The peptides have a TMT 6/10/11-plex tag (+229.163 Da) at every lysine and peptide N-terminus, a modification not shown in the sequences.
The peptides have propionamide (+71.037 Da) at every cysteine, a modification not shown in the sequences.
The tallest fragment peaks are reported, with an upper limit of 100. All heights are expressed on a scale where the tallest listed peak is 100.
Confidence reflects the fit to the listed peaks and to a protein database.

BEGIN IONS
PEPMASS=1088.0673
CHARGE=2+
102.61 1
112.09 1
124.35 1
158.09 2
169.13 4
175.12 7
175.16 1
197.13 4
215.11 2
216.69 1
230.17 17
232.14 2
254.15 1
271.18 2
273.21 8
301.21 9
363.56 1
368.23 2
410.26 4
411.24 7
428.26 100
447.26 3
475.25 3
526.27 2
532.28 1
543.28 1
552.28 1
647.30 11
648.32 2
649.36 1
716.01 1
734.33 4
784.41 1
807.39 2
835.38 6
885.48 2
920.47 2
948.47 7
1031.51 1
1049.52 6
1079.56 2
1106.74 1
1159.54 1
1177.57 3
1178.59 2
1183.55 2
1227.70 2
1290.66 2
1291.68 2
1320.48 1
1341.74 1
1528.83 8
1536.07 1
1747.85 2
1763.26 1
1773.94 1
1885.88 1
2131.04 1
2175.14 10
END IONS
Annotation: 175.12 = y1, 232.14 = y2, 428.26 = y4, 543.28 = y5, 885.48 = y9, 1528.83 = y15, 301.21 = b1, 475.25 = b2, 532.28 = b3, 647.30 = b4, 734.33 = b5, 835.38 = b6, 948.47 = b7, 1049.52 = b8, 1177.57 = b9, 1290.66 = b10, 1747.85 = b15, 158.09 = y1-NH3, 215.11 = y2-NH3, 411.24 = y4-NH3, 526.27 = y5-NH3, 1031.51 = b8-H2O, 273.21 = a1, 447.26 = a2, 807.39 = a6, 920.47 = a7, 1079.56 = p-NH3++, 2175.14 = p, 169.13 = PV-CO internal, 197.13 = PV internal, 254.15 = PVG internal, 112.09 = Imm-R-NH3, 230.17 = whole tag
Leading candidate: ACGDSTLTQITAGLDPVGR
P(correct): 0.99
Lower-ranked matches: none close
Modified residues: only the fixed ones; Monoisotopic mass: 2174.1204 Da; Bond coverage: 14 of 18; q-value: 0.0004; Organism: Mus musculus; Measured neutral mass: 2174.120 Da; Stretches of unproven order: T11-L14, P16-V17

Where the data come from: Sample source (organism): Mus musculus. Recorded for this sample: material: brain myelin; mixed conditions: wild type and FA2H knockout at 6, 13 and 17 months. Proteolysis was carried out with trypsin. Which instrument? LTQ Orbitrap Velos. Note that fragments of known charge are reported as if singly charged.